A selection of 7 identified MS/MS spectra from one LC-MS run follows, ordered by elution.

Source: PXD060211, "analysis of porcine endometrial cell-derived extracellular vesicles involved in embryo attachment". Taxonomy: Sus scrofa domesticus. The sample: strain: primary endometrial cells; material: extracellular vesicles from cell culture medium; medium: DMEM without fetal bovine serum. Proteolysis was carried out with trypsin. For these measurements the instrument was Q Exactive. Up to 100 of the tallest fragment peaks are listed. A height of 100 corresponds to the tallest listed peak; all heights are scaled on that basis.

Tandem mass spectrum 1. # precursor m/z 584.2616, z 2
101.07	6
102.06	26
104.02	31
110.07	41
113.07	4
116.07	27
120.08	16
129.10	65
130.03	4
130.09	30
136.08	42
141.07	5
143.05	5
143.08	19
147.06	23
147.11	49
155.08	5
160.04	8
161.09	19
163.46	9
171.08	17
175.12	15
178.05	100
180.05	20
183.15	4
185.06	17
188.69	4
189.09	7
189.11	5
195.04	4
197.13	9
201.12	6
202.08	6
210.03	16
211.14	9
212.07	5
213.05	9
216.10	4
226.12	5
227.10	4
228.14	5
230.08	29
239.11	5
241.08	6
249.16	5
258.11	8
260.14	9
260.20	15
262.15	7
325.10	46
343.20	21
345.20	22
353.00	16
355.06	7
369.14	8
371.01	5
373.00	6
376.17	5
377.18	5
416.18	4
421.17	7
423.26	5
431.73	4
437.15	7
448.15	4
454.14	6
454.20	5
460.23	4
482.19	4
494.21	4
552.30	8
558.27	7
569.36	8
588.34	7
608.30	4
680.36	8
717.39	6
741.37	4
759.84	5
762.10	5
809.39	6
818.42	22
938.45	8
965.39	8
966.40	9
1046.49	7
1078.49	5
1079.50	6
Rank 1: DNEEQEYIK [99%]
Calculated monoisotopic mass: 1166.5091 Da | Error: -0.4 ppm | Cleavages seen: 7 of 8 | Order taken from the database: D1-N2
Identified fragments:
m/z 101.07: imm. Q
m/z 102.06: imm. E
m/z 129.10: y1-H2O
m/z 130.09: y1-NH3
m/z 136.08: imm. Y
m/z 147.11: y1
m/z 202.08: a2
m/z 212.07: b2-H2O
m/z 213.05: b2-NH3
m/z 230.08: b2
m/z 260.20: y2
m/z 423.26: y3
m/z 552.30: y4
m/z 680.36: y5
m/z 809.39: y6
m/z 938.45: y7

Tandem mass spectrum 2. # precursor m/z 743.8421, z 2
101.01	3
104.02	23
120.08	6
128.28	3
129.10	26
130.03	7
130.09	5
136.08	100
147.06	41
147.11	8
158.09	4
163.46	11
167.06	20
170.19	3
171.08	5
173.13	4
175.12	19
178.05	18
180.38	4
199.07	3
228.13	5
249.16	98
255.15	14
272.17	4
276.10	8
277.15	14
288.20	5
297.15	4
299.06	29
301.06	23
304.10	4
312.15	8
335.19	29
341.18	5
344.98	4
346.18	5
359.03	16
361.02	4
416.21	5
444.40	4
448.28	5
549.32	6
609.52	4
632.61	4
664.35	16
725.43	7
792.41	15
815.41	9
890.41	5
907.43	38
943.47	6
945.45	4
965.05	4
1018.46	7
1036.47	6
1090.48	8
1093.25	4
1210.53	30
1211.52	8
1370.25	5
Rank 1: YIC[+71.0371]EN[+0.9840]QDTISTK [90%]
Identified fragments:
m/z 129.10: y1-H2O
m/z 130.09: y1-NH3
m/z 136.08: imm. Y
m/z 147.11: y1
m/z 249.16: a2
m/z 276.10: internal-C[+71.0371]E-CO
m/z 277.15: b2
m/z 304.10: internal-C[+71.0371]E
m/z 335.19: y3
m/z 448.28: y4
m/z 549.32: y5
m/z 664.35: y6
m/z 792.41: y7
m/z 890.41: y8-NH3
m/z 907.43: y8
m/z 1018.46: y9-H2O
m/z 1036.47: y9
m/z 1210.53: y10

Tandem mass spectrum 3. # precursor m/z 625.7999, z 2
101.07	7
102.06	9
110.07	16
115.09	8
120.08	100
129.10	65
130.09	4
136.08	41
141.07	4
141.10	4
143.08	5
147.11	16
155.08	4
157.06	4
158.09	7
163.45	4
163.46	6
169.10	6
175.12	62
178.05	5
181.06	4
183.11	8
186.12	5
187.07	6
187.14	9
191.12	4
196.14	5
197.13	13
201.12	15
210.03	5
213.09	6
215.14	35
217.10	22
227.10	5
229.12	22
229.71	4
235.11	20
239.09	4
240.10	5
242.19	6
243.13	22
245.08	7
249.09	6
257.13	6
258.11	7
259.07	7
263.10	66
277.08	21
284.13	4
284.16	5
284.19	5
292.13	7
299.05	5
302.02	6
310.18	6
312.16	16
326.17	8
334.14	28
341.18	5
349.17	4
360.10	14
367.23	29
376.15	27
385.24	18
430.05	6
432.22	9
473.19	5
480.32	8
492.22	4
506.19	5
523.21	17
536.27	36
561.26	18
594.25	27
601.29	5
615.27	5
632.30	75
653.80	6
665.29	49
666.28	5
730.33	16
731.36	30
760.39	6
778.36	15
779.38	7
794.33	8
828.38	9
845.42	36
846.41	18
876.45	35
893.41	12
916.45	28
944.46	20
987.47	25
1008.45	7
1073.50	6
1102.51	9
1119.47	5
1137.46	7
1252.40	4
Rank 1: FDAANVAEQER as its M+1 isotope [99%]
Calculated monoisotopic mass: 1248.5735 Da | Cleavages seen: 9 of 10 | Order taken from the database: Q9-E10
Identified fragments:
m/z 101.07: imm. Q
m/z 102.06: imm. E
m/z 120.08: imm. F
m/z 158.09: y1-NH3
m/z 175.12: y1
m/z 235.11: a2
m/z 257.13: internal-AAN
m/z 258.11: internal-DAA
m/z 263.10: b2
m/z 334.14: b3
m/z 432.22: y3
m/z 561.26: y4
m/z 615.27: y5-NH3
m/z 632.30: y5
m/z 731.36: y6
m/z 828.38: y7-NH3
m/z 845.42: y7
m/z 916.45: y8
m/z 987.47: y9
m/z 1102.51: y10

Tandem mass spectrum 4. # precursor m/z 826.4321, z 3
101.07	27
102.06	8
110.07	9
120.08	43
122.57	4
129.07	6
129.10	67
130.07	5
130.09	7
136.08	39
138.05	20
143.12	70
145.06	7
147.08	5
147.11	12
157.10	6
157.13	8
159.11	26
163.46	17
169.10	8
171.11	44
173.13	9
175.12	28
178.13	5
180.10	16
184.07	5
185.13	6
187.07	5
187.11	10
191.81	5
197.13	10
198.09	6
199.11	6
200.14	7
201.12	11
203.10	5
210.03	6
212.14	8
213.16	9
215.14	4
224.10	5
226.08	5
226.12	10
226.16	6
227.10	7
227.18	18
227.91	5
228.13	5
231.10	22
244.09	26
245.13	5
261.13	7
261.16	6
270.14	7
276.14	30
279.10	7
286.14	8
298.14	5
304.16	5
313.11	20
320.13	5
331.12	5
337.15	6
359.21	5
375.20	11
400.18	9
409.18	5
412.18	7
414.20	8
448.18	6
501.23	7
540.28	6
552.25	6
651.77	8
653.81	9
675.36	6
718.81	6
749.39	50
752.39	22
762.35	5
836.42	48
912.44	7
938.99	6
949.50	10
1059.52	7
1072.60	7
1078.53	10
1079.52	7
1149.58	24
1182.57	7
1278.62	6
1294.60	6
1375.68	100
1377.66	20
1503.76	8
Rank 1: AVDQSVLLM(+15.99)KPEAELSPQSVYR as its M+1 isotope [99%]
Calculated monoisotopic mass: 2475.2679 Da | Cleavages seen: 14 of 21 | Order taken from the database: A1-V2, L7-M9, P17-Y21
Identified fragments:
m/z 101.07: imm. Q
m/z 102.06: imm. E
m/z 136.08: imm. Y
m/z 143.12: a2
m/z 171.11: b2
m/z 175.12: y1
m/z 286.14: b3
m/z 313.11: internal-DQS-H2O
m/z 331.12: internal-DQS
m/z 375.20: y6(2+)
m/z 400.18: internal-SPQS
m/z 414.20: b4
m/z 501.23: b5
m/z 749.39: y6
m/z 752.39: y13(2+)
m/z 836.42: y7
m/z 938.99: y16(2+)
m/z 949.50: y8
m/z 1078.53: y9
m/z 1149.58: y10
m/z 1278.62: y11
m/z 1375.68: y12
m/z 1503.76: y13

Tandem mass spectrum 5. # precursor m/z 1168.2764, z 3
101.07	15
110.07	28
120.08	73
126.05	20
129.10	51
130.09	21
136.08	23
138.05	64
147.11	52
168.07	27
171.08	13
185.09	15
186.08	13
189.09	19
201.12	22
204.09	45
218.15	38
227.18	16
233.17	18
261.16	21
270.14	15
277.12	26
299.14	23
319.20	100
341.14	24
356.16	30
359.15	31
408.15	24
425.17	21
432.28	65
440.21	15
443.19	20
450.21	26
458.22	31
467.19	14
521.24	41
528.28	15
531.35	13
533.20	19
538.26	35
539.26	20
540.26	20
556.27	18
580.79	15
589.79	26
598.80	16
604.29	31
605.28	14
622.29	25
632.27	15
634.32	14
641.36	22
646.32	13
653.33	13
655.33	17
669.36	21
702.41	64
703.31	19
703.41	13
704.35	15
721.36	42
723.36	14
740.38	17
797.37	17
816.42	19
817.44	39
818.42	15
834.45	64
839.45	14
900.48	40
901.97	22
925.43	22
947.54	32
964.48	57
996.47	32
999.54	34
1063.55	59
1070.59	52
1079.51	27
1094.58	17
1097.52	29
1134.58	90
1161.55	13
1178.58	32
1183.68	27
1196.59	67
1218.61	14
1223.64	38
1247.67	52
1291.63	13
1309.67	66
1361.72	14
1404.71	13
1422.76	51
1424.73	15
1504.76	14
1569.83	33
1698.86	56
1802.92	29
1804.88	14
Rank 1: STSTVPSHQATVLLFEPSNGSLLAVM(+15.99)DGNVITAK as its M+2 isotope [98%]
Calculated monoisotopic mass: 3499.7868 Da | Cleavages seen: 21 of 33 | Order taken from the database: S1-T2, S3-H8, P17-L22, G28-N29
Identified fragments:
m/z 101.07: imm. Q
m/z 110.07: imm. H
m/z 120.08: imm. F
m/z 129.10: y1-H2O
m/z 130.09: y1-NH3
m/z 147.11: y1
m/z 171.08: b2-H2O
m/z 185.09: internal-PS
m/z 189.09: b2
m/z 201.12: y2-NH3
m/z 218.15: y2
m/z 227.18: internal-LL
m/z 233.17: internal-LF-CO
m/z 261.16: internal-LF
m/z 277.12: internal-FE
m/z 299.14: internal-PSN
m/z 319.20: y3
m/z 356.16: internal-PSNG
m/z 359.15: b4-H2O
m/z 432.28: y4
m/z 443.19: internal-PSNGS
m/z 450.21: internal-PSHQ
m/z 458.22: b5-H2O
m/z 531.35: y5
m/z 540.26: b11-H2O(2+)
m/z 556.27: internal-PSNGSL
m/z 589.79: b12-H2O(2+)
m/z 598.80: b12(2+)
m/z 622.29: internal-PSHQAT
m/z 655.33: b13(2+)
m/z 702.41: y7
m/z 797.37: b8
m/z 817.44: y8
m/z 900.48: y9-CH4SO
m/z 901.97: y18(2+)
m/z 925.43: b9
m/z 964.48: y9
m/z 996.47: b10
m/z 999.54: y10-CH4SO
m/z 1063.55: y10
m/z 1070.59: y11-CH4SO
m/z 1079.51: b11-H2O
m/z 1097.52: b11
m/z 1134.58: y11
m/z 1178.58: b12-H2O
m/z 1196.59: b12
m/z 1247.67: y12
m/z 1309.67: b13
m/z 1422.76: b14
m/z 1504.76: y29-NH3(2+)
m/z 1569.83: b15
m/z 1698.86: b16
m/z 1802.92: y18

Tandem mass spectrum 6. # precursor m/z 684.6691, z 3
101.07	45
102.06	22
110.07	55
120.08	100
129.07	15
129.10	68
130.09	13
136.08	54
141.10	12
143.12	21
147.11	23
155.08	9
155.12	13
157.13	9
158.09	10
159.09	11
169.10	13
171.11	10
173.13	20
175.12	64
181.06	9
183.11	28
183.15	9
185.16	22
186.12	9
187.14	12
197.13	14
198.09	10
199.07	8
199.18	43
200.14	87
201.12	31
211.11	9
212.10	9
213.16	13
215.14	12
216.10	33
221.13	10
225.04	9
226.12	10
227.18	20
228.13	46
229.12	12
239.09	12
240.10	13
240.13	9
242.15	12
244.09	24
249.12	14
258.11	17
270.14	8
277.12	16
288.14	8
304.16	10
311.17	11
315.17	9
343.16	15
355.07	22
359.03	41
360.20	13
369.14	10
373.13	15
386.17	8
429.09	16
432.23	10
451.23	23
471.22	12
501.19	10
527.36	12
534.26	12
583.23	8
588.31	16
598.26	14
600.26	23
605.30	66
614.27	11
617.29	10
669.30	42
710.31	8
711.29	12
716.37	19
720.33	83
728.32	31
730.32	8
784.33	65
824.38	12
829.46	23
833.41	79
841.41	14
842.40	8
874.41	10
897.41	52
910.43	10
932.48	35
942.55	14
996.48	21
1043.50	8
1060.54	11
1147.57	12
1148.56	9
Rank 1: NLDQEQLSQVLDAM(+15.99)FER [90%]
Calculated monoisotopic mass: 2050.9630 Da | Error: +11.0 ppm | Cleavages seen: 14 of 16 | Order taken from the database: N1-L2, S8-Q9
Identified fragments:
m/z 101.07: imm. Q
m/z 102.06: imm. E
m/z 120.08: imm. F
m/z 158.09: y1-NH3
m/z 175.12: y1
m/z 200.14: a2
m/z 211.11: b2-NH3
m/z 226.12: y3(2+)
m/z 228.13: b2
m/z 304.16: y2
m/z 315.17: a3
m/z 343.16: b3
m/z 373.13: internal-DQE
m/z 386.17: internal-QEQ
m/z 451.23: y3
m/z 471.22: b4
m/z 501.19: internal-DQEQ
m/z 534.26: y4-CH4SO
m/z 583.23: b5-NH3
m/z 598.26: y4
m/z 600.26: b5
m/z 605.30: y5-CH4SO
m/z 669.30: y5
m/z 710.31: b6-H2O
m/z 711.29: b6-NH3
m/z 720.33: y6-CH4SO
m/z 728.32: b6
m/z 784.33: y6
m/z 824.38: b7-NH3
m/z 833.41: y7-CH4SO
m/z 841.41: b7
m/z 897.41: y7
m/z 910.43: b8-H2O
m/z 932.48: y8-CH4SO
m/z 996.48: y8
m/z 1060.54: y9-CH4SO
m/z 1147.57: y10-CH4SO

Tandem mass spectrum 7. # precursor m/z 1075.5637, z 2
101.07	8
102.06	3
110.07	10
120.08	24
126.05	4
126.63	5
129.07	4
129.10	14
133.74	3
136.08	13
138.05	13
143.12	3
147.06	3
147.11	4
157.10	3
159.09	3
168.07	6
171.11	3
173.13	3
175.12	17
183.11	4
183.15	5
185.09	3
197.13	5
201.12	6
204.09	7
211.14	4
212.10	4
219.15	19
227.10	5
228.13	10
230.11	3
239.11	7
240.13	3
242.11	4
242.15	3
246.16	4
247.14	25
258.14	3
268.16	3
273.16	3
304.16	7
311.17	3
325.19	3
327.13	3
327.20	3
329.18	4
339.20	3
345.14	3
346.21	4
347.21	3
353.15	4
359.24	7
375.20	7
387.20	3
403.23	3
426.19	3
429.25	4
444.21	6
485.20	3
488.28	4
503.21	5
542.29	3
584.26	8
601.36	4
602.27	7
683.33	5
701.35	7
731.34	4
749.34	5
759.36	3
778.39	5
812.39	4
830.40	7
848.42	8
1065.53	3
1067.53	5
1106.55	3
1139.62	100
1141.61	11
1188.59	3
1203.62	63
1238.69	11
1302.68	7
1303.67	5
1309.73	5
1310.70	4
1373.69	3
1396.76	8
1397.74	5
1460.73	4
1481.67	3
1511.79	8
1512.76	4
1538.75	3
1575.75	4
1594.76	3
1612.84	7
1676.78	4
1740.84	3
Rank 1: VFVGATDSAVPC[+71.0371]AM[+15.9949]ILELAR [85%]
Identified fragments:
m/z 102.06: imm. E
m/z 120.08: imm. F
m/z 175.12: y1
m/z 212.10: internal-GAT-H2O
m/z 219.15: a2
m/z 228.13: internal-VGA
m/z 230.11: internal-GAT
m/z 240.13: internal-SAV-H2O
m/z 246.16: y2
m/z 247.14: b2
m/z 258.14: internal-SAV
m/z 268.16: internal-AVP
m/z 304.16: internal-FVG
m/z 329.18: internal-VGAT
m/z 345.14: internal-GATD
m/z 346.21: b3
m/z 359.24: y3
m/z 375.20: internal-FVGA
m/z 403.23: b4
m/z 488.28: y4
m/z 601.36: y5
m/z 759.36: b8-H2O
m/z 830.40: b9-H2O
m/z 848.42: b9
m/z 1106.55: y9
m/z 1139.62: y10-CH4SO
m/z 1203.62: y10
m/z 1238.69: y11-CH4SO
m/z 1302.68: y11
m/z 1309.73: y12-CH4SO
m/z 1396.76: y13-CH4SO
m/z 1511.79: y14-CH4SO
m/z 1612.84: y15-CH4SO